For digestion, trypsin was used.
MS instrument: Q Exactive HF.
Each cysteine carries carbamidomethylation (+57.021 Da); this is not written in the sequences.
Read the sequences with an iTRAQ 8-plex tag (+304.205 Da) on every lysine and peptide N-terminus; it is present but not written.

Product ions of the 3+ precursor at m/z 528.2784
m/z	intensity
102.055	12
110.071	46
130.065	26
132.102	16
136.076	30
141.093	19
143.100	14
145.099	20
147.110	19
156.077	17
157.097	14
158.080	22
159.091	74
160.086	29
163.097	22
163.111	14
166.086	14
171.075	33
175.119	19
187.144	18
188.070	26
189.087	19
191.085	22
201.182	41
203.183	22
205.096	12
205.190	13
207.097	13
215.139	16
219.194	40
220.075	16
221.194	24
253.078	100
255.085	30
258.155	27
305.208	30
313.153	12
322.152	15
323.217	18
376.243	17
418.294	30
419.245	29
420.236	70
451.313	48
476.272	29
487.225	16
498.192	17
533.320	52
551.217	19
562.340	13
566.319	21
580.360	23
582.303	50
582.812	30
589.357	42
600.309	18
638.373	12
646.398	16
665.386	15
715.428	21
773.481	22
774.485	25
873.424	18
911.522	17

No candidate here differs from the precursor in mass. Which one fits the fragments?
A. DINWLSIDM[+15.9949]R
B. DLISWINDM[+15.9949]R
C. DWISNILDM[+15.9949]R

B, DLISWINDM[+15.9949]R. The counts of b and y ions that match are 5 for A, 7 for B and 4 for C.

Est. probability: 0.95
Interpreted peaks:
159.091: immonium W
420.236: b1
533.320: b2
582.303: y9 2+
305.208: cleaved tag
258.155: y2-CH4SO
715.428: b4-H2O
175.119: y1
551.217: y4
600.309: y5-CH4SO
646.398: b3
487.225: y4-CH4SO
322.152: y2